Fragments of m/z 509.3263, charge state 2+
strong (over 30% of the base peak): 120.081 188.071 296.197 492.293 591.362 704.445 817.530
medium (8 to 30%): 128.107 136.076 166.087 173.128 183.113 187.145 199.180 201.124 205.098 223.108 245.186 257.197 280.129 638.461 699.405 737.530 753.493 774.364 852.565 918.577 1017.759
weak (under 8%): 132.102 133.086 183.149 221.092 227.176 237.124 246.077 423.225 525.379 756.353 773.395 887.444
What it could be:
1. VTLLVARVF, confident
Molecular formula: C49H84N12O11
Calculated monoisotopic mass: 1016.6383 Da
Matched intensity: 66%
Protein match: Lysosome membrane protein 2 (SCARB2, Q14108)
Location: 21-29
Species: Homo sapiens
Observed mass: 1016.638 Da
Stretches of unproven order: A6-R7
Matched peaks:
- imm. F, 120.081
- y1, 166.087
- a2, 173.128
- b2-18, 183.113
- LL-28 internal, 199.180
- b2, 201.124
- LL internal, 227.176
- b3-18, 296.197
- y4, 492.293
- y5, 591.362
- y6, 704.445
- b7, 753.493
- y7, 817.530
- b8, 852.565
- y8, 918.577

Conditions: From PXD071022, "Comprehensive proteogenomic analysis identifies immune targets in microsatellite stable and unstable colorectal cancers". The biological material was derived from Homo sapiens. Sample conditions: material: primary tumor tissue (colon); clinical group: colorectal adenocarcinoma; extract: HLA class I peptides (W6/32 immunoprecipitation). A protease was not used on the sample before the peptides were measured. The instrument used was Orbitrap Ascend.